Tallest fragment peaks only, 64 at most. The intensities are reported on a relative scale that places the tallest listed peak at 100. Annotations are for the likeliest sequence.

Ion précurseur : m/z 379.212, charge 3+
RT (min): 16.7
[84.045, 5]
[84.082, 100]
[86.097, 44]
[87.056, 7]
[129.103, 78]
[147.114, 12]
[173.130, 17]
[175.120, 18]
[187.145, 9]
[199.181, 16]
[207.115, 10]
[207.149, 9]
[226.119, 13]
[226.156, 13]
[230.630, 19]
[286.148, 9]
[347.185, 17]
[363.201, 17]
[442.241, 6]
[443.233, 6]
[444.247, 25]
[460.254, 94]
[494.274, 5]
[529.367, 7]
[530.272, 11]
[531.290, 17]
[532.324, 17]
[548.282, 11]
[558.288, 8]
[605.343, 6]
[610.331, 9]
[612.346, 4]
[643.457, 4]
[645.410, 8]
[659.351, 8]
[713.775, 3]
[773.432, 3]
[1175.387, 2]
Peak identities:
84.082 imm K-NH3
460.254 y4
230.630 y4++
175.120 y1
531.290 y5
363.201 b3
659.351 b6-NH3
87.056 imm N
442.241 y4-H2O
605.343 b5
773.432 b7
Best match: KSFNKAPTSR
Certainty: 99%
Also possible: none close
Modifications: none; Formula: C49H82N16O15; Intensity explained: 44%; Source protein: Uncharacterized protein (PF3D7_0210900, O96191); Residues the ladder does not order: K1-F3, N4-K5, T8-S9

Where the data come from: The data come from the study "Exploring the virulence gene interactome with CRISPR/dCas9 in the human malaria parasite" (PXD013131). Taxon: Plasmodium falciparum 3D7. Recorded for this sample: strain: 3D7. For digestion, trypsin was used. Acquired on Q Exactive HF-X with HCD.